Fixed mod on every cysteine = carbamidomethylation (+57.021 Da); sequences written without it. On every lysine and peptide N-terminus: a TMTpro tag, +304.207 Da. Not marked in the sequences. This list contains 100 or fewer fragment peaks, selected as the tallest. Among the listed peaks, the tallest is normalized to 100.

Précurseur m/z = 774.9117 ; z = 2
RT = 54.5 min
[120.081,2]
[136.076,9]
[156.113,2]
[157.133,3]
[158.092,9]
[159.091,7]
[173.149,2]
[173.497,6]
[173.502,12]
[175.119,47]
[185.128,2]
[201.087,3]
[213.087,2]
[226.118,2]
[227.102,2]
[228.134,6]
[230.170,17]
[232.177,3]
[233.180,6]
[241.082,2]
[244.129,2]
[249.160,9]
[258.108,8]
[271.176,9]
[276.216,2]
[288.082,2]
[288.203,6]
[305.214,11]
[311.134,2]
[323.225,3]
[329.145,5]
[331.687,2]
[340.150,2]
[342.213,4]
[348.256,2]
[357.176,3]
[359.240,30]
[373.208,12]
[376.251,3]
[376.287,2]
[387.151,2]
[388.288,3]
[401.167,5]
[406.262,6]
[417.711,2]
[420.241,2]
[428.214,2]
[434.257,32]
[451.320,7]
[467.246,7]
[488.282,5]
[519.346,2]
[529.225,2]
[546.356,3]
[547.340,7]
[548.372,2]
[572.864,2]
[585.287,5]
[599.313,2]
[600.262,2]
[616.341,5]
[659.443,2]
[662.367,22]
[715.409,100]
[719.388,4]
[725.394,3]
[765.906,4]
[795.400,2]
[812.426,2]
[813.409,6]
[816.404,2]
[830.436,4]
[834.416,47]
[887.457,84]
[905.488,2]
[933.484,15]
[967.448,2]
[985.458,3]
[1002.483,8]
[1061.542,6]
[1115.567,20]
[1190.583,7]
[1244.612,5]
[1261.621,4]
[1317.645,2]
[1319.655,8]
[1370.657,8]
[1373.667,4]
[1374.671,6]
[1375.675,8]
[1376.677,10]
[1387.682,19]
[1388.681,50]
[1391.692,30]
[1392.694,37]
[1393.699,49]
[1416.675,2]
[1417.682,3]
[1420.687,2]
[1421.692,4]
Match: ELDGDVQEALR
Estimated confidence: 99%
Other candidates: none in contention
Modified residues: only the fixed ones | Formula: C59[13C]7H110N16[15N]2O24 | Precursor error: -1.8 ppm | Cleavages seen: 10 of 10 | Observed mass: 1547.809 Da | Order not fixed by the main ion series: none
Explained peaks: y6 = 715.41; y8 = 887.46; b5 = 834.42; y1 = 175.12; b1 = 434.26; y3 = 359.24; b3 = 662.37; y10 = 1115.57; b6 = 933.48; whole tag = 305.21; y2-NH3 = 271.18; y1-NH3 = 158.09; internal-QE = 258.11; y9 = 1002.48; b8 = 1190.58; b2 = 547.34; y2 = 288.20; a1 = 406.26; internal-VQ = 228.13; y7-NH3 = 813.41; b7 = 1061.54; internal-LDGD = 401.17; y5 = 616.34; internal-QEA = 329.15; y4 = 488.28; y3-NH3 = 342.21; y7 = 830.44; b4 = 719.39; b9 = 1261.62; precursor-H2O^2 = 765.91; internal-EA = 201.09; internal-VQE = 357.18; internal-AL-CO = 157.13; y9-NH3 = 985.46; internal-DGD = 288.08; a2 = 519.35; internal-AL = 185.13; internal-VQEA = 428.21; a6 = 905.49; y5-NH3 = 599.31; internal-DGDV = 387.15; y7-H2O = 812.43; internal-QEA-H2O = 311.13; b5-H2O = 816.40

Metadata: In terms of species, the sample is from Rattus norvegicus. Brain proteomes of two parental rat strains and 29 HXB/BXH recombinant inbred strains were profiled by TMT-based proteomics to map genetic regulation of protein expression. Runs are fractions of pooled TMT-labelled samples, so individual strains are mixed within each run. Recorded for this sample: material: whole brain. The proteins were cleaved with trypsin. Acquired on Orbitrap Fusion with HCD.